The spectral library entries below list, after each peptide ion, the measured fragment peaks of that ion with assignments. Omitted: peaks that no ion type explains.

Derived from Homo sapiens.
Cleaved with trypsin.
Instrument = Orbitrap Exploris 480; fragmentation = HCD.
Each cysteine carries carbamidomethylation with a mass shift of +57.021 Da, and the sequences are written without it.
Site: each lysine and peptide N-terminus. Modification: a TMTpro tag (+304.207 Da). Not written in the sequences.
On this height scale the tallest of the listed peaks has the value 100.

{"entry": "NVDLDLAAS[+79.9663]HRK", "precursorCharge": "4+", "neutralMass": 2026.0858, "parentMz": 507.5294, "peakList": [[633.353,100.0,"b3"],[478.291,92.6,"y6-98^2+"],[419.257,80.3,"b1"],[592.347,61.4,"y8-98^2+"],[534.833,55.2,"y7-98^2+"],[518.326,41.8,"b2"],[442.772,39.7,"y5-98^2+"],[861.464,30.1,"b5"],[110.071,20.8,"imm(H)"],[451.320,19.3,"y1"],[648.888,18.9,"y9-98^2+"],[201.123,16.9,"DL-28 internal"],[490.331,12.6,"a2"],[305.214,12.4,"cleaved tag"],[372.745,9.3,"y3^2+"],[465.591,8.6,"y9^3+"],[583.828,7.6,"y7^2+"],[229.118,7.3,"DL internal"],[1027.565,6.3,"b7-18"],[706.404,5.7,"y10-98^2+"],[391.262,5.4,"a1"],[527.278,5.1,"y6^2+"],[746.439,4.4,"b4"],[641.335,4.1,"y8^2+"],[616.328,3.8,"b3-17"]]}
Est. probability: 0.99

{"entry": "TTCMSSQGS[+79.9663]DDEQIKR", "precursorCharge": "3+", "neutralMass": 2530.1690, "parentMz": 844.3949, "peakList": [[811.737,100.0,"precursor-98^3+"],[175.119,27.8,"y1"],[305.215,23.3,"cleaved tag"],[489.306,21.8,"y5^2+"],[406.262,21.4,"b1"],[667.346,21.3,"b3"],[546.819,13.8,"y6^2+"],[977.607,12.9,"y5"],[818.417,10.4,"y12-98^2+"],[885.414,9.1,"b5"],[1341.585,8.9,"b10-98"],[1333.707,8.9,"y9-98"],[1092.633,8.7,"y6"],[798.387,8.7,"b4"],[972.448,7.8,"b6"],[1635.823,7.6,"y12-98"],[1456.603,6.6,"b11-98"]]}
Est. probability: 0.95

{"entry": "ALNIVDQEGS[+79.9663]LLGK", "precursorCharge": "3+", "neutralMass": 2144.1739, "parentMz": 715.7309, "peakList": [[508.341,100.0,"y2"],[603.378,95.1,"b3"],[815.531,49.6,"b5"],[621.425,44.9,"y3"],[930.558,32.7,"b6"],[451.320,25.1,"y1"],[860.552,16.2,"y6-98"],[376.252,14.1,"b1"],[489.338,13.2,"b2"],[244.093,12.2,"DQ internal"],[305.214,10.6,"cleaved tag"],[1058.618,8.0,"b7"],[1313.700,7.4,"b10-98"],[373.136,6.0,"DQE internal"],[1187.657,5.6,"b8"],[989.595,4.2,"y7-98"],[258.108,4.0,"QE internal"],[734.510,3.4,"y4"],[787.538,3.4,"a5"]]}
Est. probability: 0.99

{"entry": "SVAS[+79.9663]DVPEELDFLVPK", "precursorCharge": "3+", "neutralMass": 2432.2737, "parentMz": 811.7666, "peakList": [[548.373,100.0,"y2"],[845.468,59.5,"b6-98"],[943.445,47.5,"b6"],[584.255,41.9,"PEELD internal"],[746.400,27.5,"b5-98"],[356.145,23.9,"PEE internal"],[451.320,15.5,"y1"],[227.103,15.0,"PE internal"],[120.081,14.1,"imm(F)"],[647.445,10.8,"y3"],[844.380,10.4,"b5"],[915.450,9.7,"a6"],[469.230,7.3,"PEEL internal"],[274.690,5.4,"y2^2+"],[199.108,5.4,"PE-28 internal"],[491.314,5.3,"b2"],[731.320,5.0,"PEELDF internal"],[1071.561,4.8,"b8-98"],[305.215,4.7,"cleaved tag"],[562.352,3.7,"b3"],[392.247,3.5,"b1"],[631.373,3.4,"b4-98"],[263.102,2.9,"DF internal"],[1428.720,2.9,"b11-98"],[1200.609,2.8,"b9-98"],[261.161,2.5,"FL internal"],[760.529,2.4,"y4"],[376.187,2.0,"LDF internal"]]}
Est. probability: 0.99